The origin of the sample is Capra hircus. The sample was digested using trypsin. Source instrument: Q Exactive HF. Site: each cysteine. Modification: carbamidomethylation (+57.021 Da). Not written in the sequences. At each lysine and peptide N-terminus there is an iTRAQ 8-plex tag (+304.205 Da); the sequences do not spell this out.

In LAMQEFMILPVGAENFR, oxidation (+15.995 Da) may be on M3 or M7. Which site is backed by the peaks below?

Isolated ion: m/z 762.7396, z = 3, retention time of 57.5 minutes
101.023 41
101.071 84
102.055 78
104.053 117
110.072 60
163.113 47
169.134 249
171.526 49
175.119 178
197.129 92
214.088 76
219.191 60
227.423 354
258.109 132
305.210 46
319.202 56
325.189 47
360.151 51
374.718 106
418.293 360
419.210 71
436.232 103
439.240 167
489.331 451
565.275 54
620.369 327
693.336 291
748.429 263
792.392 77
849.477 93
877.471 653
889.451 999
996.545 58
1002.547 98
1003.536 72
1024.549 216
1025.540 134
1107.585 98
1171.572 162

Take b3+ at 620.369, b4+ at 748.429 and b5+ at 877.471: this evidence fits M7 and not M3. Modification site M7, peptide LAMQEFM[Oxidation]ILPVGAENFR.

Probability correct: 90%
Annotated peaks: Imm-Q (101.071), Imm-E (102.055), Imm-M (104.053), int PV-CO (169.134), y1+ (175.119), int PV (197.129), int QE (258.109), whole tag (305.210), b1+ (418.293), y3-NH3+ (419.210), y3+ (436.232), b2+ (489.331), y4+ (565.275), b3+ (620.369), y6+ (693.336), b4+ (748.429), y7+ (792.392), a5+ (849.477), b5+ (877.471), y8+ (889.451), a6+ (996.545), y9+ (1002.547), b6+ (1024.549), b7-CH4SO+ (1107.585), b7+ (1171.572)